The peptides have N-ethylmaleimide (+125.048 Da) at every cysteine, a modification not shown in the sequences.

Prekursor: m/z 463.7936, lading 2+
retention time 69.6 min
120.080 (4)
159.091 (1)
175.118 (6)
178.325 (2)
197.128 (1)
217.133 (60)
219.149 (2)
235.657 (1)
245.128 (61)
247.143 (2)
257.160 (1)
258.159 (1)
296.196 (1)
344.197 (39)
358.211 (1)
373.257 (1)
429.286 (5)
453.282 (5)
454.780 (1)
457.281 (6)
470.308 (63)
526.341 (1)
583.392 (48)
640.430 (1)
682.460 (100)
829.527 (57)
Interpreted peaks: 175.12 -> y1, 373.26 -> y3, 470.31 -> y4, 235.66 -> y4^2, 583.39 -> y5, 682.46 -> y6, 829.53 -> y7, 245.13 -> b2, 344.20 -> b3, 457.28 -> b4, 257.16 -> y2-NH3, 453.28 -> y4-NH3, 217.13 -> a2, 429.29 -> a4, 197.13 -> internal-PV, 219.15 -> internal-FV-CO, 247.14 -> internal-FV, 296.20 -> internal-PVV, 120.08 -> imm. F
Peptide call: PFVLPVVR
Estimated probability: 0.99
Modified residues: none; Molecular formula: C46H75N11O9; Theoretical neutral mass: 925.5749 Da; Precursor error: -2.5 ppm; Bonds covered: 6 of 7; Observed mass: 925.573 Da

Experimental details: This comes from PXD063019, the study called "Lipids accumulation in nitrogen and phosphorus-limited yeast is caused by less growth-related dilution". The study's record names Yarrowia lipolytica and Rhodotorula toruloides. The study tests whether lipid accumulation in nitrogen- or phosphorus-limited oleaginous yeasts comes from higher lipid biosynthetic flux or from less dilution by growth, using 13C-glucose tracing and quantitative proteomics in Rhodotorula toruloides and Yarrowia lipolytica. These runs are label-free, absolute-quantification proteomics of R. toruloides lysate spiked with the UPS2 standard and fractionated by reverse-phase HPLC. Conditions of this sample: strain: IFO0880; material: cells; method: label-free data-dependent acquisition, Orbitrap Fusion Lumos. Enzymatic digestion was performed using trypsin. Fragmented by HCD.